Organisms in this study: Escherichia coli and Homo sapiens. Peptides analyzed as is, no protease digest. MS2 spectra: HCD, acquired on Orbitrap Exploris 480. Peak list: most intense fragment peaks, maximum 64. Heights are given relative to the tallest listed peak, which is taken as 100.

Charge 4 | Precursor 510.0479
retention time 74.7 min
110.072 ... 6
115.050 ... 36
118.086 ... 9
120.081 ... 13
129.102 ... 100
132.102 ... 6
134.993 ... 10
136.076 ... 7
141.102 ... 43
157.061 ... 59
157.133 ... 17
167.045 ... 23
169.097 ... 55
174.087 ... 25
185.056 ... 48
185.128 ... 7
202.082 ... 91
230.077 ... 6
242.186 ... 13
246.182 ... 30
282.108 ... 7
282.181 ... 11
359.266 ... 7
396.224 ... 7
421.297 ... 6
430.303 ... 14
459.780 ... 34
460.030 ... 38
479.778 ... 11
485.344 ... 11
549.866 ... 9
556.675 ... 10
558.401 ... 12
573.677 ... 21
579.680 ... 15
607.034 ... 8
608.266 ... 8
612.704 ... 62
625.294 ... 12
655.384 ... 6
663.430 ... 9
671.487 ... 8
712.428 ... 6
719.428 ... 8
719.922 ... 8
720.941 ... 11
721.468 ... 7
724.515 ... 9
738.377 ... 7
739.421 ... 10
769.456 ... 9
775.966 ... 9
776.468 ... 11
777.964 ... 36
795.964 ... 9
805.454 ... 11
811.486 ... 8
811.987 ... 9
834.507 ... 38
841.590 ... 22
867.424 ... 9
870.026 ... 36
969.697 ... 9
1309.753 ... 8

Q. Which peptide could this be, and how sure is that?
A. SNPALNDNLEKGLLKALKV - 99%

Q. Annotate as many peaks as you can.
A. 118.09 [y1+]; 141.10 [int PA-CO]; 157.13 [int AL-CO]; 169.10 [int PA]; 174.09 [a2+]; 185.06 [b2-NH3+]; 185.13 [int AL]; 202.08 [b2+]; 230.08 [int ND]; 242.19 [int LK]; 246.18 [y2+]; 282.11 [b3-NH3+]; 282.18 [int PAL]; 359.27 [y3+]; 396.22 [int NPAL]; 421.30 [y8++]; 430.30 [y4+]; 459.78 [y17++++]; 460.03 [y17++++ iso1]; 485.34 [y9++]; 549.87 [y10++]; 556.68 [y15+++]; 558.40 [y5+]; 612.70 [y17+++]; 625.29 [int PALNDN]; 663.43 [y12++]; 671.49 [y6+]; 712.43 [y13-NH3++]; 720.94 [y13++]; 769.46 [y14-NH3++]; 777.96 [y14++]; 834.51 [y15++]; 841.59 [y8+]; 870.03 [y16++]